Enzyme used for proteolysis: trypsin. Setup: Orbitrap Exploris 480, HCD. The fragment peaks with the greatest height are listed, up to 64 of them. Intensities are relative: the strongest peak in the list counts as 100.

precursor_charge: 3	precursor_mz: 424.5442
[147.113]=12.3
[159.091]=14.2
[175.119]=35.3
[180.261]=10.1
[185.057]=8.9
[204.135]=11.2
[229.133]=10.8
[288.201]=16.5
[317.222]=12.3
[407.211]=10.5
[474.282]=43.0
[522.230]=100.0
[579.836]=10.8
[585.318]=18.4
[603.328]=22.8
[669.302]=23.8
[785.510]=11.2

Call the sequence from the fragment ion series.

Charge 3+ and m/z 424.5442 put the neutral mass of the precursor at 1270.611 Da.

With water plus a proton (19.018) as the starting point, the y ladder from the C-terminus reads:
y1 175.119: +156.101 = R
y2 288.201: +113.082 = L/I
y3 474.282: +186.081 = W
y4 603.328: +129.046 = E
From the last y ion up to MH+: 668.29 = an unread stretch

b series, read from the N-terminus, starting from a proton (1.007):
b? 407.211: +406.204 = an unread stretch
b? 522.230: +115.019 = D
b? 669.302: +147.072 = F

What the steps support is [gap 406.204]DFEWLR; they leave the rest open. Read L as L or I.

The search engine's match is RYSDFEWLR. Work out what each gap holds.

- RYS: calculated 406.196, observed 406.204
Calculated mass 1270.609 Da; observed 1270.611 Da.

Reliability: firm, 99%
Marked peaks:
- y1, 175.119
- y2, 288.201
- y3, 474.282
- y4, 603.328
- b3, 407.211
- b4, 522.230
- b5, 669.302
- y3-17^2, 229.133
- y4-18, 585.318
- immonium W, 159.091